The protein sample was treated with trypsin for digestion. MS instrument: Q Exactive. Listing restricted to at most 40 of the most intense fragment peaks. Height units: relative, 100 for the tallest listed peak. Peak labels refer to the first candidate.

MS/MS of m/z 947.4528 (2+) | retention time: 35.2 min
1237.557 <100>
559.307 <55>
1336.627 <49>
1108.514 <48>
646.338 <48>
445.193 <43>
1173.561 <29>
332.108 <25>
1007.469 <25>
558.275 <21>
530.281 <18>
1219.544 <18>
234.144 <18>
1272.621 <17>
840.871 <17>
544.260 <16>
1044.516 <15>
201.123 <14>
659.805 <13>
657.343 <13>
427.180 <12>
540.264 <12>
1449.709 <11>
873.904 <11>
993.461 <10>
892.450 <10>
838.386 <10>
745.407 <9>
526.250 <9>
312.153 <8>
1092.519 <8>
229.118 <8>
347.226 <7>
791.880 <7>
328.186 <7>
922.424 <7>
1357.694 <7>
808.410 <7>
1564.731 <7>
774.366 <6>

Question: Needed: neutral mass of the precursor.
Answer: Taking the proton mass 1.00728 off the m/z and then multiplying by 2 gives 1892.891 Da.

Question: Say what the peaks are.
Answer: 234.144 y2, 347.226 y3, 559.307 y5, 646.338 y6, 745.407 y7, 892.450 y8, 1007.469 y9, 1108.514 y10, 1237.557 y11, 1336.627 y12, 1449.709 y13, 1564.731 y14, 201.123 b2, 445.193 b4, 558.275 b5, 657.343 b6, 1044.516 y10-CH4SO, 1173.561 y11-CH4SO, 1219.544 y11-H2O, 1272.621 y12-CH4SO, 659.805 y12-H2O 2+, 774.366 y14-NH3 2+, 838.386 y15-H2O 2+, 312.153 b3-H2O, 427.180 b4-H2O, 540.264 b5-H2O, 530.281 a5, 229.118 int. DL, 328.186 int. DLV, 332.108 int. SED

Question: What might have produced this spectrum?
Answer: LSEDLVETDM(ox)VSPDISK
Est. probability: 99%

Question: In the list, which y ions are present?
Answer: y2, y3, y5, y6, y7, y8, y9, y10, y11, y12, y13 and y14.